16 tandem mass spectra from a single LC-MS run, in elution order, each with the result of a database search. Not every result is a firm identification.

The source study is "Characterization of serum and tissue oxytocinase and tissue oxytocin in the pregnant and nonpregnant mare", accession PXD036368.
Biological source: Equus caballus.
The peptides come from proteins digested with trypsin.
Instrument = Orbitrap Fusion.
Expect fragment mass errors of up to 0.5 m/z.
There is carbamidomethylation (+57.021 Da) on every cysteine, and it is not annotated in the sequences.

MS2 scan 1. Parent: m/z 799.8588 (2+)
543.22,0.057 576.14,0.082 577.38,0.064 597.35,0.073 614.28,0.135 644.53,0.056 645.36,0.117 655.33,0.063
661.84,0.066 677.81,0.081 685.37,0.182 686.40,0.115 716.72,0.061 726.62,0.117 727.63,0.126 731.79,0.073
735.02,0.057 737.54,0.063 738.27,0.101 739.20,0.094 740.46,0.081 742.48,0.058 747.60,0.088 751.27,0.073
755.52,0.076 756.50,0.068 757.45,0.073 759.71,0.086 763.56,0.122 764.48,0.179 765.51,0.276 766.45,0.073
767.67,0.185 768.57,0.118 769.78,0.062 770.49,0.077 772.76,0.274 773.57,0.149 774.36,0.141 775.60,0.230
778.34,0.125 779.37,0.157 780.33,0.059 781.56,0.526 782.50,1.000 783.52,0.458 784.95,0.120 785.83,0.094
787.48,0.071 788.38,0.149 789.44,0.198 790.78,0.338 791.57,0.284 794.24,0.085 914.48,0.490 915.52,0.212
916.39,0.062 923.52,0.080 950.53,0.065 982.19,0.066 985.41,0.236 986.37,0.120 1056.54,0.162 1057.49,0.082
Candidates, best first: {"CEGPVAAPEASEEPR": 0.90}
Modifications: only the fixed ones
Calculated monoisotopic mass: 1597.7042 Da
Explained intensity: 39%
Protein: Neurogenic locus notch homolog protein 3 (NOTCH3, A0A9L0TNV8)
Measured neutral mass: 1597.703 Da
Order not fixed by the main ion series: C1-E2, G3-V5, E9-R15
Interpreted peaks: 543.22 -> b5; 614.28 -> b6; 655.33 -> y13^2; 685.37 -> b7; 764.48 -> b8-H2O; 782.50 -> b8; 783.52 -> b8 isotope; 790.78 -> p-H2O^2; 914.48 -> y8; 915.52 -> y8 isotope; 985.41 -> y9; 986.37 -> y9 isotope; 1056.54 -> y10; 1057.49 -> y10 isotope

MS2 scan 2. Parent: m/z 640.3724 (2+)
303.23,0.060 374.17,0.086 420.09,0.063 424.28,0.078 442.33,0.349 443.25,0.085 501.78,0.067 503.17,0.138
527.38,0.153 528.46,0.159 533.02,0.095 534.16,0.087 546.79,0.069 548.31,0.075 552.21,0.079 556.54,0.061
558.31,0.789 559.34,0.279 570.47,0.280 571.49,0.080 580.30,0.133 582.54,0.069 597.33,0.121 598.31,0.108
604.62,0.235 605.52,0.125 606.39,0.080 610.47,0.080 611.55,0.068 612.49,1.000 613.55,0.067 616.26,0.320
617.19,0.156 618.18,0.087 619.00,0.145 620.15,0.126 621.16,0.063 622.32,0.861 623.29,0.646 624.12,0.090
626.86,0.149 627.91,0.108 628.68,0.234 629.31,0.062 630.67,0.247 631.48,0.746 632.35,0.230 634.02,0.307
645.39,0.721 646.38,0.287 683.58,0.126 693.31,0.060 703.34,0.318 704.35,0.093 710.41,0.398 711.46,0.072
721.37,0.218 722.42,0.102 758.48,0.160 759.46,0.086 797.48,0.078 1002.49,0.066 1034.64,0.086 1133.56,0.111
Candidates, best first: {"(pyro)-QLSGNNIKPVVK": 0.99}
Modifications: cyclisation to pyroglutamate on the N-terminus
Calculated monoisotopic mass: 1278.7296 Da
Explained intensity: 23%
Protein: Myoferlin (MYOF, A0A9L0RZW6)
Measured neutral mass: 1278.730 Da
Order not fixed by the main ion series: Q1-L2, S3-N5, P9-V10
Interpreted peaks: 424.28 -> y4-H2O; 442.33 -> y4; 443.25 -> y4 isotope; 528.46 -> y10^2; 570.47 -> y5; 571.49 -> y5 isotope; 580.30 -> b6-NH3; 597.33 -> b6; 631.48 -> p-H2O^2; 683.58 -> y6; 693.31 -> b7-NH3; 710.41 -> b7; 711.46 -> b7 isotope; 797.48 -> y7; 1034.64 -> b10; 1133.56 -> b11

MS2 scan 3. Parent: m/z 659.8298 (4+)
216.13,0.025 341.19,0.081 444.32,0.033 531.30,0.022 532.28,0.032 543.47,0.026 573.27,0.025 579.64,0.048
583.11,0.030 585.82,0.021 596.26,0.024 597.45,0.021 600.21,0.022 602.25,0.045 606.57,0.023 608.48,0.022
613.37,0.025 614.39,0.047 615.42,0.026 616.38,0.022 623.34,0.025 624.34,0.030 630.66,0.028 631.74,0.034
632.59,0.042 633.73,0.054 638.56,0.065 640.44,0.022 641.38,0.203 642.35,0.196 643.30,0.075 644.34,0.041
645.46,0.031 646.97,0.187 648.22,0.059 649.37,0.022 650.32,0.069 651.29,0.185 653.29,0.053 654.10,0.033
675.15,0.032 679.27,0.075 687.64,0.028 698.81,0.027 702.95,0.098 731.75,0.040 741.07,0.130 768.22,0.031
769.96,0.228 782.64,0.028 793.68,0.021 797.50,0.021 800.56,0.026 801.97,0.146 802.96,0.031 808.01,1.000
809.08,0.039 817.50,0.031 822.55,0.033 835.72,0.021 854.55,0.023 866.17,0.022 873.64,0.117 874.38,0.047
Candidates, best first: {"SQNSNAPDCVHRPPEGYLAVAVVR": 0.99}
Modifications: only the fixed ones
Calculated monoisotopic mass: 2635.2925 Da
Explained intensity: 48%
Protein: Lactotransferrin (LTF, O77811)
Measured neutral mass: 2635.290 Da
Order not fixed by the main ion series: S1-Q2, D8-L18, A21-R24
Interpreted peaks: 216.13 -> b2; 444.32 -> y4; 531.30 -> b5; 543.47 -> y5; 602.25 -> b6; 614.39 -> y6; 646.97 -> y17^3; 702.95 -> y19^3; 741.07 -> y20^3; 769.96 -> y21^3; 801.97 -> y22-H2O^3; 808.01 -> y22^3; 873.64 -> y8-NH3 or b16^2

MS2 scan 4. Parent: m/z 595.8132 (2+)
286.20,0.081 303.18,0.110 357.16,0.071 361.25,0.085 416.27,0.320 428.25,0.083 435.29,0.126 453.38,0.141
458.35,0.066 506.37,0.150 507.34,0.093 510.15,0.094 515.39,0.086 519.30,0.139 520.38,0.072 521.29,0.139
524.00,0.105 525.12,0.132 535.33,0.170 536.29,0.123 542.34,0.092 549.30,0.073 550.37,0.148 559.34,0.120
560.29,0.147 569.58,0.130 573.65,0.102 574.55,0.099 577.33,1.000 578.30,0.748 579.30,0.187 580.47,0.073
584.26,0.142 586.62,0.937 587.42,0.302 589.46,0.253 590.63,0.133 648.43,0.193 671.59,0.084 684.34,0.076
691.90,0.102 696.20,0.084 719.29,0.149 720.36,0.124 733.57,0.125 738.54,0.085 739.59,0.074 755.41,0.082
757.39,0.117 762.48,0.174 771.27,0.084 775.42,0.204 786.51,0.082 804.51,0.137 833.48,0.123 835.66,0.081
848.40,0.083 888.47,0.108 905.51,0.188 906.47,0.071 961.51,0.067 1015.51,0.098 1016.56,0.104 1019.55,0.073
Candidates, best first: {"DGLTAM(ox)AVLQR": 0.99}
Modifications: oxidation on M6
Calculated monoisotopic mass: 1189.6125 Da
Explained intensity: 38%
Protein: Plexin-B2 (PLXNB2, A0A3Q2HFV7)
Measured neutral mass: 1189.612 Da
Order not fixed by the main ion series: D1-L3, M6-A7
Interpreted peaks: 286.20 -> b3; 303.18 -> y2; 416.27 -> y3; 453.38 -> y8^2; 458.35 -> b5; 515.39 -> y4; 577.33 -> a6; 586.62 -> p-H2O^2; 733.57 -> y6; 757.39 -> b8-H2O; 775.42 -> b8; 804.51 -> y7; 888.47 -> b9; 905.51 -> y8; 906.47 -> y8 isotope; 1016.56 -> b10

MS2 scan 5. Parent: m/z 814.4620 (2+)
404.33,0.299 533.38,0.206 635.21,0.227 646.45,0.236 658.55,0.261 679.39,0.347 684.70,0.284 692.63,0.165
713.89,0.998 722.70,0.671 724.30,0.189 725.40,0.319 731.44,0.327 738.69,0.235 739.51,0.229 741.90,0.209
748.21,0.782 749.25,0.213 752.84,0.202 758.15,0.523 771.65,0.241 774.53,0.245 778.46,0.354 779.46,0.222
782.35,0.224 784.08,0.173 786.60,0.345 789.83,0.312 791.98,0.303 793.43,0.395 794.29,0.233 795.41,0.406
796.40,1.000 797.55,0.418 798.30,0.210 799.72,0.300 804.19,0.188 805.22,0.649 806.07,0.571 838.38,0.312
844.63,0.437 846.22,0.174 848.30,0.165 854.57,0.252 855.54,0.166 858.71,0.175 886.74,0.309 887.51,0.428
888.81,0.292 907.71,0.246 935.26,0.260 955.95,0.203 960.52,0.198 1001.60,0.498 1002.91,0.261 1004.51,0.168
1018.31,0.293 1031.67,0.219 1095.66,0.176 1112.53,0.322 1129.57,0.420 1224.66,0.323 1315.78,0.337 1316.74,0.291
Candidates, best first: {"IAQWQNLKLESGLK": 0.99}
Modifications: none
Calculated monoisotopic mass: 1626.9093 Da
Explained intensity: 30%
Protein: Alpha-2-macroglobulin (A2M, F6RI47)
Measured neutral mass: 1626.909 Da
Order not fixed by the main ion series: S11-K14
Interpreted peaks: 404.33 -> y4; 533.38 -> y5; 646.45 -> y6; 658.55 -> y11^2; 722.70 -> y12^2; 724.30 -> b6-NH3; 758.15 -> y13^2; 774.53 -> y7; 805.22 -> p-H2O^2; 854.57 -> b7; 855.54 -> b7 isotope; 887.51 -> y8; 1001.60 -> y9; 1095.66 -> b9; 1129.57 -> y10; 1224.66 -> b10; 1315.78 -> y11; 1316.74 -> y11 isotope

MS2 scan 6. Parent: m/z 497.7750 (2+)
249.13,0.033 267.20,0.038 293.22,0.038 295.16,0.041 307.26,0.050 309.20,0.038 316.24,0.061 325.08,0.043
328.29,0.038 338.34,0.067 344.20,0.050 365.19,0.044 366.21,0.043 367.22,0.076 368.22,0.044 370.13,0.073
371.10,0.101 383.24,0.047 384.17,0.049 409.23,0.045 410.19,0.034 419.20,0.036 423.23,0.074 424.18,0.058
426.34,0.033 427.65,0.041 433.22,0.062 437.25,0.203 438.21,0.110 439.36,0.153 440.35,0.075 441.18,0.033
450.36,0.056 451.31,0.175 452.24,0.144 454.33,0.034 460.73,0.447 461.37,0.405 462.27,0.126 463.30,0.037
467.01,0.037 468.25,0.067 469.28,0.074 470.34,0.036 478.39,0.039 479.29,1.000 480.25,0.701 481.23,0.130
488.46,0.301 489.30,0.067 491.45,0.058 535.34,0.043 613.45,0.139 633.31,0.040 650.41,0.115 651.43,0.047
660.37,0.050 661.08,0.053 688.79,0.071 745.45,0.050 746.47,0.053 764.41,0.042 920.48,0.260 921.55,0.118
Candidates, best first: {"HLQGVGDLR": 0.35}
Measured neutral mass: 993.535 Da
Interpreted peaks: 419.20 -> b4-NH3; 488.46 -> p-H2O^2; 535.34 -> b5

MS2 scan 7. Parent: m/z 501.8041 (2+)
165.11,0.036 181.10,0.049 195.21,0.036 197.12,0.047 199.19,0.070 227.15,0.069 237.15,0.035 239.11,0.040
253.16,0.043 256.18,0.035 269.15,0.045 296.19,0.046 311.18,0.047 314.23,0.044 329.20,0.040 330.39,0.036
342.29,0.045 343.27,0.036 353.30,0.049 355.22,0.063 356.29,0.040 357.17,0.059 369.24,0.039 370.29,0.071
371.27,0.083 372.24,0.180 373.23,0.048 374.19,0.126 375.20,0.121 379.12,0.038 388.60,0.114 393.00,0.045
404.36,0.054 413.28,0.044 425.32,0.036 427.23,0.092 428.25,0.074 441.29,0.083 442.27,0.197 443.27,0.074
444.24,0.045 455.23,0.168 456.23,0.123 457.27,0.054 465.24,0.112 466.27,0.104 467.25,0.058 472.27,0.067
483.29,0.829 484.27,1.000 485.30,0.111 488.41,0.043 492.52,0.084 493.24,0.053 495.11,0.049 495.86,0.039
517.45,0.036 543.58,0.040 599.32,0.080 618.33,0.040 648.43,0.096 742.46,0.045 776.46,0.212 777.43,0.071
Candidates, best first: {"LLQMLSLGK": 0.90}
Modifications: none
Calculated monoisotopic mass: 1001.5943 Da
Explained intensity: 14%
Protein: Angiotensin-converting enzyme (ACE2, A0A9L0TPT7)
Measured neutral mass: 1001.594 Da
Order not fixed by the main ion series: S6-K9
Interpreted peaks: 199.19 -> a2; 227.15 -> b2; 355.22 -> b3; 388.60 -> y7^2; 404.36 -> y4; 517.45 -> y5; 599.32 -> b5; 648.43 -> y6; 776.46 -> y7; 777.43 -> y7 isotope

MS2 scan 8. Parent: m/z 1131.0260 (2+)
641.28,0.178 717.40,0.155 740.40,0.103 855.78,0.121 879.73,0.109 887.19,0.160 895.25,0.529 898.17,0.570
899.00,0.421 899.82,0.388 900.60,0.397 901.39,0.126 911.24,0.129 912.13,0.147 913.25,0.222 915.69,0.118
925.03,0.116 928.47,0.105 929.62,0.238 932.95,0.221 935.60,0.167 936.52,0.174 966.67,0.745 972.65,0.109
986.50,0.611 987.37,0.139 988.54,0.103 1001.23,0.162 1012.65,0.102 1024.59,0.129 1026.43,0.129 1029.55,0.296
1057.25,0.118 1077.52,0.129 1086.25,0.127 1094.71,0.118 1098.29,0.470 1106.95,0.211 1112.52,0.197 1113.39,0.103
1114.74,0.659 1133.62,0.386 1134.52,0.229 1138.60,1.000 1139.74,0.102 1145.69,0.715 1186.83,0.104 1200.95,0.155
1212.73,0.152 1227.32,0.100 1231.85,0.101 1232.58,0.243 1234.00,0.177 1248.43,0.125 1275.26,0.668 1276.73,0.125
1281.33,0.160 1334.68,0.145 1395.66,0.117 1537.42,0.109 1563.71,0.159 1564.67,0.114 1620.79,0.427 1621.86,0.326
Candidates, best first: {"VDDPDVGPAYVFGPDASGGQAAR": 0.90}
Modifications: none
Calculated monoisotopic mass: 2260.0396 Da
Explained intensity: 28%
Protein: Collagen alpha-1(XVIII) chain (COL18A1, F6XNR9)
Measured neutral mass: 2260.037 Da
Order not fixed by the main ion series: V1-D3, P4-V6, P8-A9, P14-D15, A16-R23
Interpreted peaks: 641.28 -> b6; 717.40 -> y8; 929.62 -> y10; 966.67 -> y20^2; 986.50 -> y11; 987.37 -> y11 isotope; 1029.55 -> b10; 1133.62 -> y12; 1134.52 -> y12 isotope; 1232.58 -> y13; 1395.66 -> y14; 1563.71 -> y16; 1564.67 -> y16 isotope; 1620.79 -> y17; 1621.86 -> y17 isotope

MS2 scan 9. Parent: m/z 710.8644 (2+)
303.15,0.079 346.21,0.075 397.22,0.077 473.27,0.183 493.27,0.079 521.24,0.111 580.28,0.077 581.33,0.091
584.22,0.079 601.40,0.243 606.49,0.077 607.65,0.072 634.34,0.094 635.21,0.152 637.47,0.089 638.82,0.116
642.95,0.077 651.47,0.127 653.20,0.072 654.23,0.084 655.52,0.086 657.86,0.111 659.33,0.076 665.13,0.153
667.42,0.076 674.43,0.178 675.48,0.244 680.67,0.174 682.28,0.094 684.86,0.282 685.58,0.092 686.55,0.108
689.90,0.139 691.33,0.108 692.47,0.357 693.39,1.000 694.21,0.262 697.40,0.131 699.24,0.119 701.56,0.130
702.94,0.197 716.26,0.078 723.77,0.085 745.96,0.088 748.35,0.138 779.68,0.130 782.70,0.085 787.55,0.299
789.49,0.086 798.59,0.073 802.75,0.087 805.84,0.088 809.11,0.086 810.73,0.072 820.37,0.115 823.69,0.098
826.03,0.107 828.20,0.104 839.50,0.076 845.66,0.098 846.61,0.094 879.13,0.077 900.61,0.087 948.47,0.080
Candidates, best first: {"YVEELWQGLQR": 0.90}
Modifications: none
Calculated monoisotopic mass: 1419.7147 Da
Explained intensity: 16%
Protein: Spectrin beta chain (SPTB, A0A3Q2HTV6)
Measured neutral mass: 1419.714 Da
Order not fixed by the main ion series: Y1-E4, G8-L9, Q10-R11
Interpreted peaks: 303.15 -> y2; 473.27 -> y4; 493.27 -> a4; 521.24 -> b4; 601.40 -> y5; 634.34 -> b5; 787.55 -> y6; 820.37 -> b6; 900.61 -> y7; 948.47 -> b7

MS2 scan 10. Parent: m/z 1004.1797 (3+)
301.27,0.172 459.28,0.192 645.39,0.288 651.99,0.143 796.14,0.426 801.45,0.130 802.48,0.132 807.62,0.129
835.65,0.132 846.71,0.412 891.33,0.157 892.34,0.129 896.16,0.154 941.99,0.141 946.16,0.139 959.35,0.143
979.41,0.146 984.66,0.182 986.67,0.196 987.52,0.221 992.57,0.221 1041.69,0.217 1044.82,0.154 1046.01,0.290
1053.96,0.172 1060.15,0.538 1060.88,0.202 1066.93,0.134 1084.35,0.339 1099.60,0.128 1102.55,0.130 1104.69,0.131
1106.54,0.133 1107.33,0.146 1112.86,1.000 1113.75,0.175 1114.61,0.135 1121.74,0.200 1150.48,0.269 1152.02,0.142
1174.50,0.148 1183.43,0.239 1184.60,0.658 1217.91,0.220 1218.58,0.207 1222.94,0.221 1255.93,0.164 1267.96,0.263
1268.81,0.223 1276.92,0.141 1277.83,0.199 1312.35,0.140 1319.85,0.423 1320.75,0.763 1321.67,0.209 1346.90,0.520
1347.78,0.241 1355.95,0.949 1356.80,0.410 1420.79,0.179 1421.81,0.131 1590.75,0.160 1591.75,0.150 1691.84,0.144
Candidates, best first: {"ALLSNTEYKVTVTPIYDDGEGVSVSAPGK": 0.90}
Modifications: none
Calculated monoisotopic mass: 3009.5183 Da
Explained intensity: 36%
Protein: Collagen alpha-1(XIV) chain (COL14A1, A0A9L0RD15)
Measured neutral mass: 3009.517 Da
Order not fixed by the main ion series: A1-Y8, K9-T11, P14-D17, G19-E20, G21-V22, S23-V24, S25-A26, P27-K29
Interpreted peaks: 301.27 -> y3; 459.28 -> y5; 645.39 -> y7; 796.14 -> y16^2; 801.45 -> y9; 846.71 -> y17^2; 896.16 -> y18^2; 987.52 -> y11; 992.57 -> a9; 1060.15 -> y21^2; 1102.55 -> y12; 1276.92 -> b24^2; 1319.85 -> b12; 1346.90 -> b26-H2O^2; 1355.95 -> b26^2; 1420.79 -> b13; 1421.81 -> b13 isotope; 1590.75 -> y16; 1591.75 -> y16 isotope; 1691.84 -> y17

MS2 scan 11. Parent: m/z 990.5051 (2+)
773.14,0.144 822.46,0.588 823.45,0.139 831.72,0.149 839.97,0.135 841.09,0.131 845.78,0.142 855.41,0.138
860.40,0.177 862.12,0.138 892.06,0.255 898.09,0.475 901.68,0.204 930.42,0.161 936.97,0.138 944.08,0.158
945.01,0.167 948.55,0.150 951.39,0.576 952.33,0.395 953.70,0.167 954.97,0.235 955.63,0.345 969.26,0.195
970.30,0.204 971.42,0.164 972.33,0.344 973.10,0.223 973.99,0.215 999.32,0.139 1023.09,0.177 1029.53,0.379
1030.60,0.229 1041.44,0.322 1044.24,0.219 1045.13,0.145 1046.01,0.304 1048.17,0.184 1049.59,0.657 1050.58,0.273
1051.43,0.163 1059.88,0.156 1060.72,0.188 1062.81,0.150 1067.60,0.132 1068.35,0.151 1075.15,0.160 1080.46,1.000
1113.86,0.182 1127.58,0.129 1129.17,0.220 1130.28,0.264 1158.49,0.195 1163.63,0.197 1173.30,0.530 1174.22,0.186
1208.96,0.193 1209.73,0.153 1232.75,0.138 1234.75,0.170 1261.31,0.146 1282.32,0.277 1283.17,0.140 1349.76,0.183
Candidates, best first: {"TTEWIDALVEPHQEALK": 0.90}
Modifications: none
Calculated monoisotopic mass: 1979.0000 Da
Explained intensity: 24%
Protein: 3 beta-hydroxysteroid dehydrogenase/Delta 5-->4-isomerase (HSD3B, O46516)
Measured neutral mass: 1978.996 Da
Order not fixed by the main ion series: T1-I5, P11-K17
Interpreted peaks: 822.46 -> y7; 823.45 -> y7 isotope; 930.42 -> b8; 951.39 -> y8; 952.33 -> y8 isotope; 1029.53 -> b9; 1030.60 -> b9 isotope; 1050.58 -> y9; 1051.43 -> y9 isotope; 1158.49 -> b10; 1163.63 -> y10; 1234.75 -> y11; 1349.76 -> y12

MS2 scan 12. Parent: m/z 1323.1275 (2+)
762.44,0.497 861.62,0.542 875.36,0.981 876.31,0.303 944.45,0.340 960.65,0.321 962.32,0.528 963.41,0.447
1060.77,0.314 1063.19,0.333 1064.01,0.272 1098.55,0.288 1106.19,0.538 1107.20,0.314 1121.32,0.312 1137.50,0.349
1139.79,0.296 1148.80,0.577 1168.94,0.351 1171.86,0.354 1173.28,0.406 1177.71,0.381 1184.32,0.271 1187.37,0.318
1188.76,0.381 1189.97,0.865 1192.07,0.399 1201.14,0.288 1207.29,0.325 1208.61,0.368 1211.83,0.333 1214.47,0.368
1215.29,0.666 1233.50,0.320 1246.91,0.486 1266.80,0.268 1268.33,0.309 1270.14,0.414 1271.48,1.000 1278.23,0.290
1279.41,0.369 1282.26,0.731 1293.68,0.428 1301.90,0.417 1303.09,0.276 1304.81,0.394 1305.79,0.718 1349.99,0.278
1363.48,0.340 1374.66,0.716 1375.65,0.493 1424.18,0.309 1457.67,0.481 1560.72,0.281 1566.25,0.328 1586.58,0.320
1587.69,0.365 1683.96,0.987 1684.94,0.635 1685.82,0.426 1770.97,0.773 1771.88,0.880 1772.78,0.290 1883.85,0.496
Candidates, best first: {"VYSHDGTDSPPDADEVVVVLNNFR": 0.90}
Modifications: none
Calculated monoisotopic mass: 2644.2405 Da
Explained intensity: 42%
Protein: UDP-glucose ceramide glucosyltransferase-like 1 (UGGT1, A0A3Q2GVI2)
Measured neutral mass: 2644.240 Da
Order not fixed by the main ion series: V1-Y2, H4-D8, P10-D12, A13-D14, E15-V16, V19-R24
Interpreted peaks: 762.44 -> y6; 861.62 -> y7; 875.36 -> b8; 876.31 -> b8 isotope; 944.45 -> b9-H2O; 960.65 -> y8; 962.32 -> b9; 1139.79 -> y21-H2O^2; 1148.80 -> y21^2; 1188.76 -> y10; 1192.07 -> y22^2; 1271.48 -> b12; 1374.66 -> y12; 1375.65 -> y12 isotope; 1457.67 -> b14; 1586.58 -> b15 or y14; 1683.96 -> y15; 1684.94 -> y15 isotope; 1770.97 -> y16; 1771.88 -> y16 isotope; 1883.85 -> b18

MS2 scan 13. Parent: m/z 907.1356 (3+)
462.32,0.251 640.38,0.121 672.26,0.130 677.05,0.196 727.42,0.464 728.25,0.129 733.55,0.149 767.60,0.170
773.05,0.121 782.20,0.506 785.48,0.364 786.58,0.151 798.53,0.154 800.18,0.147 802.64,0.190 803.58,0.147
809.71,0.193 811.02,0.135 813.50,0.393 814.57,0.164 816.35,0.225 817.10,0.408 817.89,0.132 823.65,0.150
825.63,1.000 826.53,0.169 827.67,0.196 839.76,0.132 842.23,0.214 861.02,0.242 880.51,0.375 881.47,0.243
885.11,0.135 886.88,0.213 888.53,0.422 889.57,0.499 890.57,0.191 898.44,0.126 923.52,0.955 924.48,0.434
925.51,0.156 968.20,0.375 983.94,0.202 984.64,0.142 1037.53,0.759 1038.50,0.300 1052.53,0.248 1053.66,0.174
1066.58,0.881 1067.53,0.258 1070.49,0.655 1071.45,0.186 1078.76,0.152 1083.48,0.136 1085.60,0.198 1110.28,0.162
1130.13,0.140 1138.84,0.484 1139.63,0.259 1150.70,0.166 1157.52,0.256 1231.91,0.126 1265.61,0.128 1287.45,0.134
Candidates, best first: {"SVASVGGNIITASPISDLNPVFM(ox)ASGAK": 0.90, "SVASIGGNVITASPISDLNPVFM(ox)ASGAK": 0.10}
Another sequence also explains some of the peaks.
Modifications: oxidation on M23
Calculated monoisotopic mass: 2718.3898 Da
Explained intensity: 50%
Protein: Xanthine dehydrogenase/oxidase (LOC100054601, A0A3Q2H3V8)
Measured neutral mass: 2718.385 Da
Order not fixed by the main ion series: S1-A3, S4-V5, G7-I9, P20-V21, F22-A27
Interpreted peaks (best match): 462.32 -> y9^2; 677.05 -> y13^2; 727.42 -> y7; 728.25 -> y7 isotope; 733.55 -> y14^2; 782.20 -> y15^2; 785.48 -> b9 or b17^2; 825.63 -> y16^2; 842.23 -> b18^2; 861.02 -> y17^2; 880.51 -> b10-H2O; 898.44 -> b10; 923.52 -> y9; 924.48 -> y9 isotope; 968.20 -> y19^2; 1037.53 -> y10; 1038.50 -> y10 isotope; 1070.49 -> b22^2 or b12; 1110.28 -> y22^2; 1138.84 -> y23^2; 1150.70 -> y11; 1231.91 -> y25^2; 1265.61 -> y12; 1287.45 -> b27^2

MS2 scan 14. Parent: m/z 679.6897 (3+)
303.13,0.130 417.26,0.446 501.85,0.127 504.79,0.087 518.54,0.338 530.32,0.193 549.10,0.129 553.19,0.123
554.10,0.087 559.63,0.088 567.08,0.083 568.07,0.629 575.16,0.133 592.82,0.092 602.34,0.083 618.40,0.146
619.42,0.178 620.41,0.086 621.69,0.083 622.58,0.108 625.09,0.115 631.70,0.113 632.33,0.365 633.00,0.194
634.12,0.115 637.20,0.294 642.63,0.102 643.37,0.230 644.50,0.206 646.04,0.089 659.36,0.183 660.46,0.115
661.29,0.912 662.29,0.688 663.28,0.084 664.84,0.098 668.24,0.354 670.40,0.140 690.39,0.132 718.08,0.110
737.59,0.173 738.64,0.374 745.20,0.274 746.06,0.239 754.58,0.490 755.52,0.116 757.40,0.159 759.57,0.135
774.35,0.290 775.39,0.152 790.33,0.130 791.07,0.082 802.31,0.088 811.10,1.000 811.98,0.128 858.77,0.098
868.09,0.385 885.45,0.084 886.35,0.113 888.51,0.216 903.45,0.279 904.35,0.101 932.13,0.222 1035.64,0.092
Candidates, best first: {"FNRPFLLFVEDELNQR": 0.99}
Modifications: none
Calculated monoisotopic mass: 2036.0480 Da
Explained intensity: 41%
Measured neutral mass: 2036.047 Da
Order not fixed by the main ion series: F1-F8
Interpreted peaks: 303.13 -> y2; 417.26 -> y3; 501.85 -> y8^2; 518.54 -> b8^2; 530.32 -> y4; 568.07 -> b9^2; 659.36 -> y5; 754.58 -> b12^2; 757.40 -> b6-H2O or y6-NH3; 774.35 -> y6; 811.10 -> b13^2; 868.09 -> b14^2; 885.45 -> y7-H2O; 886.35 -> y7-NH3; 888.51 -> b7 or y14^2; 903.45 -> y7; 904.35 -> y7 isotope; 932.13 -> b15^2; 1035.64 -> b8

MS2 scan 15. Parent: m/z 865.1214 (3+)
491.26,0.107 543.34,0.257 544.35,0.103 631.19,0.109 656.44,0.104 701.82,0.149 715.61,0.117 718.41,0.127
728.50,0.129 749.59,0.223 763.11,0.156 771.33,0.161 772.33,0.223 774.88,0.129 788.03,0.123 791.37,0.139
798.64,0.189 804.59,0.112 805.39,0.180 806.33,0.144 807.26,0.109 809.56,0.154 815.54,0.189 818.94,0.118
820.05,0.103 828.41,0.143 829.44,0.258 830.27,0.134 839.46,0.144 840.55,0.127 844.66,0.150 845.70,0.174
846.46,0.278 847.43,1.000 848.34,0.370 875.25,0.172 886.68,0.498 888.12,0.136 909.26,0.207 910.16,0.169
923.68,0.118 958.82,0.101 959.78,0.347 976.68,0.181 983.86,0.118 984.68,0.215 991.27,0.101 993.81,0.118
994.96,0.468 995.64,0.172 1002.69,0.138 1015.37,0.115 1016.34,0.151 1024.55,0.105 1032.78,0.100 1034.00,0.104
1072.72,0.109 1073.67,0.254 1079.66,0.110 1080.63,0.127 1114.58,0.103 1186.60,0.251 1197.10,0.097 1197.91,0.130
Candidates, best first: {"SLFTDLVAEKDLFHCVSFIVPR": 0.90}
Modifications: only the fixed ones
Calculated monoisotopic mass: 2592.3410 Da
Explained intensity: 18%
Protein: Alpha-2-macroglobulin (A2M, F6RI47)
Measured neutral mass: 2592.342 Da
Order not fixed by the main ion series: S1-L2, F3-A8, E9-F13, H14-V16, S17-R22
Interpreted peaks: 718.41 -> y6; 829.44 -> b8-H2O; 830.27 -> b8-H2O isotope; 847.43 -> b8; 848.34 -> b8 isotope; 1114.58 -> y9; 1197.10 -> y20^2

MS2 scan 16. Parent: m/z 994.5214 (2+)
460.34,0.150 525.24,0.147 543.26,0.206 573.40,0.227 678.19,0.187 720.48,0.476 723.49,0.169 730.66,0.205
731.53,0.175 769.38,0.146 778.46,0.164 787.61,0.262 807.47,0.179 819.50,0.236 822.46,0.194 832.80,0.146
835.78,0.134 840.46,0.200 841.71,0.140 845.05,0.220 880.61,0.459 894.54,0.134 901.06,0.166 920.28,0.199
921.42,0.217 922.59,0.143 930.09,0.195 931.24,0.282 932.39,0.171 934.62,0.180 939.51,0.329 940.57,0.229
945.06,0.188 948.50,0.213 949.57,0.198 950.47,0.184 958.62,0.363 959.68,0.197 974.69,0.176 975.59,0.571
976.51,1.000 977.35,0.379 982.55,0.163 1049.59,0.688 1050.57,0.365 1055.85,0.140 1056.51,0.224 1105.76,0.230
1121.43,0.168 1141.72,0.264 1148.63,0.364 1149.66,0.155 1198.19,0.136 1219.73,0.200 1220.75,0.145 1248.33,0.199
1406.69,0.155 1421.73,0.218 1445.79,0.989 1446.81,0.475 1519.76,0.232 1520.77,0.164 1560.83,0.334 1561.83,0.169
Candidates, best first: {"EVAQDPEAVTEVFLTALR": 0.99}
Modifications: none
Calculated monoisotopic mass: 1987.0262 Da
Explained intensity: 49%
Protein: Estradiol 17-beta-dehydrogenase (HSD17B1, A0A5K1UDC8)
Measured neutral mass: 1987.028 Da
Order not fixed by the main ion series: P6-E7, T15-R18
Interpreted peaks: 460.34 -> y4; 525.24 -> b5-H2O; 543.26 -> b5; 573.40 -> y5; 720.48 -> y6; 723.49 -> y13^2; 769.38 -> b7; 819.50 -> y7; 822.46 -> b8-H2O; 840.46 -> b8; 845.05 -> y15^2; 880.61 -> y16^2; 921.42 -> b9-H2O; 922.59 -> b9-H2O isotope; 930.09 -> y17^2; 939.51 -> b9; 940.57 -> b9 isotope; 948.50 -> y8; 1049.59 -> y9; 1050.57 -> y9 isotope; 1148.63 -> y10; 1149.66 -> y10 isotope; 1219.73 -> y11; 1220.75 -> y11 isotope; 1445.79 -> y13; 1446.81 -> y13 isotope; 1560.83 -> y14; 1561.83 -> y14 isotope